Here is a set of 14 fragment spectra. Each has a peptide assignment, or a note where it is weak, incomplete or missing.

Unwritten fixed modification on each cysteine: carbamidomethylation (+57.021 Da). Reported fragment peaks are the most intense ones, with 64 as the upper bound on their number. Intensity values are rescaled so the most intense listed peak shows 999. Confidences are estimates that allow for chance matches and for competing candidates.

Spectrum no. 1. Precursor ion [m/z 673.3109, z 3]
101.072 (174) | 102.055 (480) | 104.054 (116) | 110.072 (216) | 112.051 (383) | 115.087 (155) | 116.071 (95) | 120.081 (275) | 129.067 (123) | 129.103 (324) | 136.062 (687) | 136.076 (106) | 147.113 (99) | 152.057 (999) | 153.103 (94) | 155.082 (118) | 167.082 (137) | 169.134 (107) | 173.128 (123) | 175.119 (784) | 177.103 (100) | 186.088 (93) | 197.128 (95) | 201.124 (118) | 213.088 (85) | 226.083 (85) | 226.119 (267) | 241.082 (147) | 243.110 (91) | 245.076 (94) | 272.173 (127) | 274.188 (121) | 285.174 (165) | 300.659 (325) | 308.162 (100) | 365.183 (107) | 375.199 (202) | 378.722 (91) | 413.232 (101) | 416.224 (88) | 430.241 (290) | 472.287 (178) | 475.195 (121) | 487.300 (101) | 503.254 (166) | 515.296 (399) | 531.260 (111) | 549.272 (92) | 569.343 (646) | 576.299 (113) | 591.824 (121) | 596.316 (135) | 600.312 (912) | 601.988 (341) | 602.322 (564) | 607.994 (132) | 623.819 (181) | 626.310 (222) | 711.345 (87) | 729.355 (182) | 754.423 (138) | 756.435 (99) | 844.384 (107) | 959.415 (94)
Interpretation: [Gln->pyro-Glu]-QLT[Phospho]GTTVNQEEGQPPVTR [50%]; [Gln->pyro-Glu]-QLTGTT[Phospho]VNQEEGQPPVTR [25%]; [Gln->pyro-Glu]-QLTGT[Phospho]TVNQEEGQPPVTR [15%]
The site of the modification is ambiguous.
Peak identities under the best match: {"175.119": "y_1", "569.343": "y_5", "102.055": "E immonium", "472.287": "y_4", "101.072": "Q immonium", "285.174": "y_5(2+)", "754.423": "y_7", "365.183": "b_4-98", "308.162": "b_3-98", "197.128": "a_2"}

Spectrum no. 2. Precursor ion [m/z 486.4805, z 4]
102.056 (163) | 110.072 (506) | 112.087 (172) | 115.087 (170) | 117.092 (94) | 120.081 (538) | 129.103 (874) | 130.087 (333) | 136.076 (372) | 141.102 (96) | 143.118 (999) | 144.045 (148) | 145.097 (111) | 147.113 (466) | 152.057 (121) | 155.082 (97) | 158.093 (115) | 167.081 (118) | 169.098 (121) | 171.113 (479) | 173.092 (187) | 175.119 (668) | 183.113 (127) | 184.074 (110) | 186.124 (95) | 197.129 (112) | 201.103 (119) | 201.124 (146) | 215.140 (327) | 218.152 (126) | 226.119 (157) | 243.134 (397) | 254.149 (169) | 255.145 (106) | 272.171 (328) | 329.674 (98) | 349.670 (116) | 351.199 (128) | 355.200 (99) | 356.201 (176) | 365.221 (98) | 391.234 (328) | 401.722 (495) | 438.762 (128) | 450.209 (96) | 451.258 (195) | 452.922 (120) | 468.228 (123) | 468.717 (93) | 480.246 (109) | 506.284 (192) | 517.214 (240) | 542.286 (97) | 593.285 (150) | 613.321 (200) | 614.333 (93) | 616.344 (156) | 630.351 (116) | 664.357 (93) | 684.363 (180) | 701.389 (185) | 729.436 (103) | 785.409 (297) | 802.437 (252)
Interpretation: SRDNRS[Phospho]PASLAEVDFAK [55%]; S[Phospho]RDNRSPASLAEVDFAK [30%]
The site of the modification is ambiguous.
Peak identities under the best match: {"129.103": "y_1-18", "120.081": "F immonium", "147.113": "y_1", "130.087": "y_1-17", "517.214": "b_9-18(2+)", "112.087": "R-17 immonium", "102.056": "E immonium", "201.124": "y_2-17", "183.113": "y_3(2+)", "218.152": "y_2", "349.670": "b_6-98(2+)", "480.246": "y_4", "365.221": "y_3"}

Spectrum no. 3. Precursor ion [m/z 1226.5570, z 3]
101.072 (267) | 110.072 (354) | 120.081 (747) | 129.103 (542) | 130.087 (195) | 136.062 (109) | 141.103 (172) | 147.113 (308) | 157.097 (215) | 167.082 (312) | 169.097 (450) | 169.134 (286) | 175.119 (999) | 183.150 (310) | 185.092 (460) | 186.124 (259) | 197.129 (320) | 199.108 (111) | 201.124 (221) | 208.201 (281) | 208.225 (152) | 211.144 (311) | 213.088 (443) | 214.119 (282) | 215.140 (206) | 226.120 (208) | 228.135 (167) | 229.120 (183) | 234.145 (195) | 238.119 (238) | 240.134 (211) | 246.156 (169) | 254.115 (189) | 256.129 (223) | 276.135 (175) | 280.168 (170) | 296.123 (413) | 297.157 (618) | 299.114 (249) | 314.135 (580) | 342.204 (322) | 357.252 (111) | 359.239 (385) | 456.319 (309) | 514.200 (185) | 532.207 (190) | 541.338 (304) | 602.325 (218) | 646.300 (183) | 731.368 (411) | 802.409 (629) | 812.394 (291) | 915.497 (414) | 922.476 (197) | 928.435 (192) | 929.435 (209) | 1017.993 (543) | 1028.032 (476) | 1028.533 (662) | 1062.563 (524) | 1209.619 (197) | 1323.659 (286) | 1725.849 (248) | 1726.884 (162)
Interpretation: NVTMS[Phospho]PTQSPAQVPDTMSPSAFNFFLAEQDLAR [45%]; NVTMSPTQS[Phospho]PAQVPDTMSPSAFNFFLAEQDLAR [20%]; NVT[Phospho]MSPTQSPAQVPDTMSPSAFNFFLAEQDLAR [10%]; NVTMSPTQSPAQVPDTMS[Phospho]PSAFNFFLAEQDLAR [5%]
The site of the modification is ambiguous.
Peak identities under the best match: {"175.119": "y_1", "120.081": "F immonium", "802.409": "y_7", "297.157": "b_3-18", "314.135": "PDT internal", "1062.563": "y_9", "915.497": "y_8", "296.123": "PDT-18 internal", "731.368": "y_6", "359.239": "y_3", "1323.659": "y_11", "214.119": "b_2", "101.072": "Q immonium", "186.124": "a_2", "1725.849": "y_15", "238.119": "SPA-18 internal", "256.129": "SPA internal", "602.325": "y_5", "929.435": "b_9-98 M+1", "1209.619": "y_10", "928.435": "b_9-98", "532.207": "PDTMS internal", "229.120": "y_4-17(2+)", "246.156": "y_2"}

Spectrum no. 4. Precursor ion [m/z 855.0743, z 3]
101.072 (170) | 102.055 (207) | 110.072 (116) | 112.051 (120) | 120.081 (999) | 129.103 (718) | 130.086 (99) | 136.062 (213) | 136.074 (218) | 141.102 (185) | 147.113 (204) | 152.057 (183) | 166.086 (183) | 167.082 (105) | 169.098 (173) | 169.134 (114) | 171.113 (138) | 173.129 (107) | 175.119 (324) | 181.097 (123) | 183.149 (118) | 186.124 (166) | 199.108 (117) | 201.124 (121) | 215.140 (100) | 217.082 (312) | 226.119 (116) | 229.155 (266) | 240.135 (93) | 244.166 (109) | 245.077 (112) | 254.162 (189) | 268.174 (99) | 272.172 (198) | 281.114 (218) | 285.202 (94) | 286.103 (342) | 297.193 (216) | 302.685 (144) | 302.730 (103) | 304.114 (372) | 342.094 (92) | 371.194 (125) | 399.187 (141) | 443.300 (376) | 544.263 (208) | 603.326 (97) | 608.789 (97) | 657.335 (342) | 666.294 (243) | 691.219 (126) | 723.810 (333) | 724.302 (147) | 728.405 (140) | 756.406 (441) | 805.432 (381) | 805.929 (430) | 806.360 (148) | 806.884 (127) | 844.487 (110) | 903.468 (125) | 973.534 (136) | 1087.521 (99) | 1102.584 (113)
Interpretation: TDSLPTPKDEPS[Phospho]LEEAQTTPAKK [60%]; TDSLPT[Phospho]PKDEPSLEEAQTTPAKK [25%]
The site of the modification is ambiguous.
Peak identities under the best match: {"129.103": "y_1-18", "443.300": "y_4", "304.114": "b_3", "286.103": "b_3-18", "217.082": "b_2", "102.055": "E immonium", "147.113": "y_1", "101.072": "Q immonium", "399.187": "b_4-18", "973.534": "y_9", "1102.584": "y_10", "844.487": "y_8", "130.086": "y_1-17"}

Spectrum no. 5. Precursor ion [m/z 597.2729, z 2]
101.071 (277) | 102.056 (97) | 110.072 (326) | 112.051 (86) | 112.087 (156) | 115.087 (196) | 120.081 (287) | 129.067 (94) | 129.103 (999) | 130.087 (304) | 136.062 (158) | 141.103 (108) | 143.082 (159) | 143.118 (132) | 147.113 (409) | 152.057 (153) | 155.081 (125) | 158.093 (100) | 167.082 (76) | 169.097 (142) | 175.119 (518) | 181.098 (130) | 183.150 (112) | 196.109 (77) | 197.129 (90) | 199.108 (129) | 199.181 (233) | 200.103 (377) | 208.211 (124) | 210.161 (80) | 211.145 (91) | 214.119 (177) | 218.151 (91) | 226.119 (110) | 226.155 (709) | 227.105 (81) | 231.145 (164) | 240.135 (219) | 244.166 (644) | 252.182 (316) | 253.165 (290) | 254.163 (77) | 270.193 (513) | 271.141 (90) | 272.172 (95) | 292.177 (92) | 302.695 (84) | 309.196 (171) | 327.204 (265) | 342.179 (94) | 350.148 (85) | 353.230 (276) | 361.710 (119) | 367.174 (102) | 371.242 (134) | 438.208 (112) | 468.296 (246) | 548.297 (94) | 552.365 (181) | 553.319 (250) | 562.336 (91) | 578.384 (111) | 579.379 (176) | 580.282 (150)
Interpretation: GALS[Phospho]HMVEAAK [55%]
Peak identities: {"129.103": "y_1-18", "147.113": "y_1", "110.072": "H immonium", "130.087": "y_1-17", "101.071": "a_2", "102.056": "E immonium", "129.067": "b_2", "218.151": "y_2"}

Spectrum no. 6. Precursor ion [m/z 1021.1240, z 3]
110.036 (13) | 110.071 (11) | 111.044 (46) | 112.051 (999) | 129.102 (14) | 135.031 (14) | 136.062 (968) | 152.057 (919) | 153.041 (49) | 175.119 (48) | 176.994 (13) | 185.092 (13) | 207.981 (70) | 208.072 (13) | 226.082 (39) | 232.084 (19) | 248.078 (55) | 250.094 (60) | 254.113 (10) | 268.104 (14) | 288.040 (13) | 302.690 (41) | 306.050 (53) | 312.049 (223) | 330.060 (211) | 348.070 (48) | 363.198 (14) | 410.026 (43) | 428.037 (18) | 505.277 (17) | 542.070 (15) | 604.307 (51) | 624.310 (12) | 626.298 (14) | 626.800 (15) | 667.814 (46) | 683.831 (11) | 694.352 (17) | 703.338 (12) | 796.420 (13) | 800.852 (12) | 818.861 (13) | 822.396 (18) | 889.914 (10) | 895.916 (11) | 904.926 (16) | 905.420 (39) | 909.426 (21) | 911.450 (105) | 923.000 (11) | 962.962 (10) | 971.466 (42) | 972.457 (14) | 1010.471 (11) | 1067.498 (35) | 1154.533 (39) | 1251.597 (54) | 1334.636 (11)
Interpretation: ATRPTPTADPSSTTSSAT[Phospho]PSGTSSTEAASTR [70%]; ATRPTPTADPS[Phospho]STTSSATPSGTSSTEAASTR [5%]
The site of the modification is ambiguous.
Peak identities under the best match: {"911.450": "b_9", "1251.597": "y_13", "175.119": "y_1", "667.814": "y_14-98(2+)", "905.420": "b_19-98(2+)", "1154.533": "y_12", "1067.498": "y_11", "909.426": "y_9", "822.396": "y_8", "505.277": "y_5", "626.800": "y_13(2+) M+1", "626.298": "y_13(2+)", "363.198": "y_3", "796.420": "b_8", "703.338": "y_15-98(2+)", "1334.636": "y_14-98", "683.831": "b_14-18(2+)", "1010.471": "y_10"}

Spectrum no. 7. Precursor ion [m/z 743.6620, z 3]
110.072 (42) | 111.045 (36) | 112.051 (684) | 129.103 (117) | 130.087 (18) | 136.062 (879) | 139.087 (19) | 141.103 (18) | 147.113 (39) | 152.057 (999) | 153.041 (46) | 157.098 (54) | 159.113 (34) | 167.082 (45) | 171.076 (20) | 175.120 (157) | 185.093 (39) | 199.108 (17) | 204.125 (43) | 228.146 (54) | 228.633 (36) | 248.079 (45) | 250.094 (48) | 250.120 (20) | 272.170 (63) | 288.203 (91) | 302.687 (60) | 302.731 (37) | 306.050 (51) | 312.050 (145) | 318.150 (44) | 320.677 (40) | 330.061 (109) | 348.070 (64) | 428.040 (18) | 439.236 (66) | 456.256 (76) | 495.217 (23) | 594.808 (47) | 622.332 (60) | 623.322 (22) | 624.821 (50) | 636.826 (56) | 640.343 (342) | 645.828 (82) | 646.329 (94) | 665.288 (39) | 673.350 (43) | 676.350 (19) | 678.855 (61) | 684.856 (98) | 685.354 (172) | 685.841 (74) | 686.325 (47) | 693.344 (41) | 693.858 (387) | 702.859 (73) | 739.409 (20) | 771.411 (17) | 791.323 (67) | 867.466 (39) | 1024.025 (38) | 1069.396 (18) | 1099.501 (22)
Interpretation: RAT[Phospho]QQGS[Phospho]PTSTSGAVPSPPSR [75%]
Peak identities: {"640.343": "y_6", "175.120": "y_1", "456.256": "y_4", "791.323": "b_7-98", "439.236": "b_4-98", "622.332": "y_6-18", "228.146": "b_2", "320.677": "y_6(2+)", "665.288": "b_5", "867.466": "y_9", "228.633": "y_4(2+)", "495.217": "b_9-98(2+)", "623.322": "y_6-17", "739.409": "y_7", "1069.396": "b_9-18"}

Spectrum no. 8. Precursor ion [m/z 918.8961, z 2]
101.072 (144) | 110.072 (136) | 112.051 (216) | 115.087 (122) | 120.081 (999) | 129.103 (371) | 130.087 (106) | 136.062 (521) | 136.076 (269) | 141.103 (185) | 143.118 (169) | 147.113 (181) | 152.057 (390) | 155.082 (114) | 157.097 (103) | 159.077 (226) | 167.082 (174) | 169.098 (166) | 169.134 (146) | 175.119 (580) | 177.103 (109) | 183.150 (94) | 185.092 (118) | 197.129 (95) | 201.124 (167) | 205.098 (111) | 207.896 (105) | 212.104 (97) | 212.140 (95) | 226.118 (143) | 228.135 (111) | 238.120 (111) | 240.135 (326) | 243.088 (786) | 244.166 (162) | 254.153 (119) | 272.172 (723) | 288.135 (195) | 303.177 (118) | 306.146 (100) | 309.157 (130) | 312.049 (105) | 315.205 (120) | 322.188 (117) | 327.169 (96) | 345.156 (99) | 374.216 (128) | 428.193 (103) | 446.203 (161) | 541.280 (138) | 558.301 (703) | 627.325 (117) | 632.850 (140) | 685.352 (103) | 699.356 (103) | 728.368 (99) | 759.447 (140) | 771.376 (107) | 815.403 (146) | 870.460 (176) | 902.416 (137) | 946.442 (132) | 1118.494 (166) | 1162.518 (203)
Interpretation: TGFGTLSEMSTS[Phospho]PSAQR [95%]
PTMs: phosphorylation on S12 | Molecular formula: C72H118N21O31PS
Peak identities: {"120.081": "F immonium", "558.301": "y_5", "175.119": "y_1", "159.077": "b_2", "1162.518": "y_11-98", "288.135": "b_3-18", "446.203": "b_5-18", "815.403": "y_8-98", "101.072": "Q immonium", "541.280": "y_5-17", "946.442": "y_9-98", "374.216": "y_3", "303.177": "y_2", "627.325": "y_6-98", "306.146": "b_3", "345.156": "b_4-18", "728.368": "y_7-98"}

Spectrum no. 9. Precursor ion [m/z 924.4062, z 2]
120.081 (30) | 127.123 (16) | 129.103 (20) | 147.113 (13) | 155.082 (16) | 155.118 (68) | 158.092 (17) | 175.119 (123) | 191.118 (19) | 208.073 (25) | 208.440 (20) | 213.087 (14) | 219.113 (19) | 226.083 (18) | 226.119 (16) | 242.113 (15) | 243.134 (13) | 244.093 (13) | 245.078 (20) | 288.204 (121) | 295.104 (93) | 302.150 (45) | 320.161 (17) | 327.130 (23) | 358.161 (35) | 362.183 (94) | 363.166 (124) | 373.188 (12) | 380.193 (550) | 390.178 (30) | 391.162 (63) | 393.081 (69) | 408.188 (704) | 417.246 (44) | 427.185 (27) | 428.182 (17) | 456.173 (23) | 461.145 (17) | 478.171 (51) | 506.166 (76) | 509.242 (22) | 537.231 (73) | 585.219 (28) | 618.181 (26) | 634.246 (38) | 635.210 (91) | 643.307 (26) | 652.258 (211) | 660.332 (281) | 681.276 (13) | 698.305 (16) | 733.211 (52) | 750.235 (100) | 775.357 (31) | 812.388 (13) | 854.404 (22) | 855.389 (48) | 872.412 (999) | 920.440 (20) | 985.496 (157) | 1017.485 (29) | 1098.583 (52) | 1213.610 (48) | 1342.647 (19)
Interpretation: [Gln->pyro-Glu]-QNS[Phospho]IEDLIPDNEELR [99%]
PTMs: cyclisation to pyroglutamate on the N-terminus and phosphorylation on S3 | Molecular formula: C74H119N20O33P | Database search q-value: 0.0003
Peak identities: {"872.412": "y_7", "408.188": "b_4-98", "660.332": "y_5", "652.258": "b_6-98", "985.496": "y_8", "175.119": "y_1", "288.204": "y_2", "750.235": "b_6", "295.104": "b_3-98", "635.210": "b_5", "506.166": "b_4", "537.231": "b_5-98", "393.081": "b_3", "1098.583": "y_9", "733.211": "b_6-17", "478.171": "a_4", "855.389": "y_7-17", "1213.610": "y_10", "417.246": "y_3", "358.161": "IED internal", "775.357": "y_6", "585.219": "PDNEE internal", "643.307": "y_5-17", "618.181": "b_5-17", "208.073": "b_2-18", "327.130": "PDN internal", "456.173": "PDNE internal", "854.404": "y_7-18", "245.078": "ED internal", "1342.647": "y_11", "226.083": "b_2", "158.092": "y_1-17", "698.305": "PDNEEL internal", "213.087": "PD internal", "243.134": "IE internal", "244.093": "NE internal"}

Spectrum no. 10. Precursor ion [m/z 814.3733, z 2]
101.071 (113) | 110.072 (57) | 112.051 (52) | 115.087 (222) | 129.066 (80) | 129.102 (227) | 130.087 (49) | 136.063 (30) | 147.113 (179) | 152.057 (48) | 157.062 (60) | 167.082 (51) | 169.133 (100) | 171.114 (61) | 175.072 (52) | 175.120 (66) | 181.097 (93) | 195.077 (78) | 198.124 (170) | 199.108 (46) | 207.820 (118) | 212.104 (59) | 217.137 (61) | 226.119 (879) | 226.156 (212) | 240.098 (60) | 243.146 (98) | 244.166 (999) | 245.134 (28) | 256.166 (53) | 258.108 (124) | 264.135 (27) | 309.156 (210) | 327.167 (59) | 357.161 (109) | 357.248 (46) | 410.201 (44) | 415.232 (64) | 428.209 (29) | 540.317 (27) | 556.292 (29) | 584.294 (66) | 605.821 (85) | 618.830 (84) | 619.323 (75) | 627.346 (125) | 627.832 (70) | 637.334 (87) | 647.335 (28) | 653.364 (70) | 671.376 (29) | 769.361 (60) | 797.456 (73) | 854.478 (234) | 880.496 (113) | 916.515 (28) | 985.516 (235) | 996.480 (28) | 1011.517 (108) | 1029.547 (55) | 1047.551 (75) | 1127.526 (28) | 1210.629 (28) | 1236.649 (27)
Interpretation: SSTPQMGGIS[Phospho]GTSIPK [40%]; SSTPQMGGISGTS[Phospho]IPK [35%]; SSTPQMGGISGT[Phospho]SIPK [20%]
The site of the modification is ambiguous.
Peak identities under the best match: {"244.166": "y_2", "129.102": "y_1-18", "226.156": "y_2-18", "309.156": "TPQ-18 internal", "147.113": "y_1", "258.108": "b_3-18", "101.071": "Q immonium", "357.161": "PQM internal", "627.832": "y_13-98(2+)", "157.062": "b_2-18", "769.361": "y_7", "327.167": "TPQ internal", "1029.547": "y_11-98", "175.072": "b_2", "130.087": "y_1-17", "357.248": "y_3", "671.376": "y_7-98", "996.480": "y_10", "1127.526": "y_11"}

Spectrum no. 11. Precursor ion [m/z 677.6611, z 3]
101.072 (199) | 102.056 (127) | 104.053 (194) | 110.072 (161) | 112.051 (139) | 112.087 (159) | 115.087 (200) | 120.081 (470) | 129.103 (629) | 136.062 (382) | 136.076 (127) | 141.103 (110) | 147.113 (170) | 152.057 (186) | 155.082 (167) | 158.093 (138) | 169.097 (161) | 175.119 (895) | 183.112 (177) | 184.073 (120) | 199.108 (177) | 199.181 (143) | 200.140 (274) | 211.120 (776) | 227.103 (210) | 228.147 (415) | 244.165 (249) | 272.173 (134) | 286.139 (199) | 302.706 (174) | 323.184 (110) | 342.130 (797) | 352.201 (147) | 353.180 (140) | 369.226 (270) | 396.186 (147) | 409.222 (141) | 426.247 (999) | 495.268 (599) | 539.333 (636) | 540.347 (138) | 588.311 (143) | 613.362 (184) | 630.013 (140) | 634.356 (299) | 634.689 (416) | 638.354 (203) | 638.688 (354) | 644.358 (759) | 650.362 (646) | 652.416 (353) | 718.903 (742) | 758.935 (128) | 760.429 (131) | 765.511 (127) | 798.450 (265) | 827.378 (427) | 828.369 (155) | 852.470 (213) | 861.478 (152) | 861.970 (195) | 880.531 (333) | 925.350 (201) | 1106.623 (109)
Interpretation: NGSRNT[Phospho]TNPEDIILGPPR [45%]; NGS[Phospho]RNTTNPEDIILGPPR [40%]; NGSRNTT[Phospho]NPEDIILGPPR [10%]
The site of the modification is ambiguous.
Peak identities under the best match: {"426.247": "y_4", "175.119": "y_1", "342.130": "PED internal", "539.333": "y_5", "827.378": "b_8-98", "652.416": "y_6", "880.531": "y_8", "369.226": "y_3", "925.350": "b_8", "112.087": "R-17 immonium", "352.201": "y_3-17", "409.222": "y_4-17", "158.093": "y_1-17", "272.173": "y_2", "102.056": "E immonium", "1106.623": "y_10"}

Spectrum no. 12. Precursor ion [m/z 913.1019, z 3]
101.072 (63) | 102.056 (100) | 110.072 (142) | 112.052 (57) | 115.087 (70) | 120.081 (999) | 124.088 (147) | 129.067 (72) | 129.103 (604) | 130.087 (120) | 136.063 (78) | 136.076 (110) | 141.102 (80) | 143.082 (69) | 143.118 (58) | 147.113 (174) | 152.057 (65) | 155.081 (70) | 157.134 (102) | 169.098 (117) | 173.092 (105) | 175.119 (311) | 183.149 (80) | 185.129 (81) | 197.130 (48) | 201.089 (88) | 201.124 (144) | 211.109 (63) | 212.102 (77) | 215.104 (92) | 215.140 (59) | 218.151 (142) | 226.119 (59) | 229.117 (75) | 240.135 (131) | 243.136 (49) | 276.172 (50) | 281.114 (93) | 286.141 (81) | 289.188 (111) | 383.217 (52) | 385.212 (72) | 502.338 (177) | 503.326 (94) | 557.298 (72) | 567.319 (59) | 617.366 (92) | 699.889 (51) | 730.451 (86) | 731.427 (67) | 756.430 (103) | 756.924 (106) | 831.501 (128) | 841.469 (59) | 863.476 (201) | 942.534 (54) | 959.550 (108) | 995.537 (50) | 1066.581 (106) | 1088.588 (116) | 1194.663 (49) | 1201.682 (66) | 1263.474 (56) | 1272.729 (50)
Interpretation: ENS[Phospho]PNAEDKTDIAALEQTLDTLIR [85%]; ENSPNAEDKT[Phospho]DIAALEQTLDTLIR [5%]
The site of the modification is ambiguous.
PTMs: phosphorylation on S3 | Molecular formula: C111H186N31O47P | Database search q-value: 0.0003
Peak identities under the best match: {"175.119": "y_1", "502.338": "y_4", "831.501": "y_7", "1088.588": "y_9", "959.550": "y_8", "102.056": "a_1", "617.366": "y_5", "730.451": "y_6", "1201.682": "y_10", "101.072": "Q immonium", "1263.474": "b_11-18", "942.534": "y_8-17", "1272.729": "y_11"}

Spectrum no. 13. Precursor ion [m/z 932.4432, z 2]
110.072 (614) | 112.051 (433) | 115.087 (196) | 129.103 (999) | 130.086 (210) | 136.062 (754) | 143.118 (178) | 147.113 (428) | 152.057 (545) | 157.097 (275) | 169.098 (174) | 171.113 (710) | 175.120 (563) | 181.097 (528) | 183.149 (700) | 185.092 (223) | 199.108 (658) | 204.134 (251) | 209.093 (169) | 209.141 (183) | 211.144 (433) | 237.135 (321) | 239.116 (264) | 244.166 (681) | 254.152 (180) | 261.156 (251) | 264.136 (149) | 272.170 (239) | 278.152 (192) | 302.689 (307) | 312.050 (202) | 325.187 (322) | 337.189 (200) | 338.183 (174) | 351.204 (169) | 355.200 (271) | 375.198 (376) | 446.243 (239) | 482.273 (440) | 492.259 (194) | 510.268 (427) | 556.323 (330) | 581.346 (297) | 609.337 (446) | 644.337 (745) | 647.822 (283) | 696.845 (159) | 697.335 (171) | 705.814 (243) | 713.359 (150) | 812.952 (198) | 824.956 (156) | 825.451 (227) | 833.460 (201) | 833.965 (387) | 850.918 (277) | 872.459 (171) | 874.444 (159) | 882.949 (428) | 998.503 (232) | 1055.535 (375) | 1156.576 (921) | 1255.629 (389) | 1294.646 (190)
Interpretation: VGVPTPINSSTS[Phospho]PTANGGK [75%]; VGVPTPINSS[Phospho]TSPTANGGK [10%]; VGVPTPINS[Phospho]STSPTANGGK [5%]
The site of the modification is ambiguous.
Peak identities under the best match: {"129.103": "a_2", "644.337": "y_7", "147.113": "y_1", "375.198": "y_4", "157.097": "b_2", "204.134": "y_2", "261.156": "y_3", "705.814": "y_14(2+)", "130.086": "y_1-17", "713.359": "y_8-98"}
Likely interfering peptide: GLTTHVTGGS[Phospho]TGSAPAGGVR [z=2] - b_2 171.113, y_1 175.120, b_5 510.268, y_6 556.323, b_6 609.337, y_10 872.459

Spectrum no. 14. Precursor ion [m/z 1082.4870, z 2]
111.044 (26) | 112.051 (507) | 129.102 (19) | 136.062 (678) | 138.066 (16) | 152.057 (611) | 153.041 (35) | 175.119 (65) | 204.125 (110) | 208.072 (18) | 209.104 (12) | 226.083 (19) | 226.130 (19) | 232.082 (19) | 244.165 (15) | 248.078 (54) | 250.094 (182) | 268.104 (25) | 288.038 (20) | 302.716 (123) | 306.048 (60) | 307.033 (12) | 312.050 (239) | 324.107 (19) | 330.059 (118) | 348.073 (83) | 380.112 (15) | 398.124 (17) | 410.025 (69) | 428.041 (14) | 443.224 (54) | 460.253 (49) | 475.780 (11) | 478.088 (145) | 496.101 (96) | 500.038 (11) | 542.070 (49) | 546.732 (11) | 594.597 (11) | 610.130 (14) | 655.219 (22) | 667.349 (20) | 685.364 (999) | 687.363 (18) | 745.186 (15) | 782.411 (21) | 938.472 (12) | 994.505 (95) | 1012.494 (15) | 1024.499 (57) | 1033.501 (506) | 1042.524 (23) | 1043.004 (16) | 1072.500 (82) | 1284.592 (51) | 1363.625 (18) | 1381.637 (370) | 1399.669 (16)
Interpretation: S[Phospho]RPSTATVPDSNADPQPSTR [85%]
PTMs: phosphorylation on S1 | Molecular formula: C84H139N28O37P | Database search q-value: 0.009
Peak identities: {"685.364": "y_6", "1033.501": "parent-98(2+)", "1381.637": "b_14-98", "994.505": "b_10-98", "1072.500": "y_10", "175.119": "y_1", "443.224": "y_4-17", "1284.592": "y_12", "460.253": "y_4", "782.411": "b_8-98", "667.349": "y_6-18", "226.130": "b_2-98", "324.107": "b_2", "546.732": "b_10(2+)"}

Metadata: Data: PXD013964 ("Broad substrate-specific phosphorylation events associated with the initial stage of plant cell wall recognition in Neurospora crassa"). Sample species: Neurospora crassa. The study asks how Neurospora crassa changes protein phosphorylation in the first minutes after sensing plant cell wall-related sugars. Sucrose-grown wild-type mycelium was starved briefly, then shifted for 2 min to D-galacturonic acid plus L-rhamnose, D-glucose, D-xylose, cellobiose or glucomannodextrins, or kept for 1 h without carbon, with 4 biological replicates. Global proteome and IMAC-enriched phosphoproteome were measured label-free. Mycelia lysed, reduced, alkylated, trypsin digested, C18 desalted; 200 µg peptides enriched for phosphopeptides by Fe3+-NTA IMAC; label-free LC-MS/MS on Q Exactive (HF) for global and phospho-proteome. The digesting enzyme was trypsin.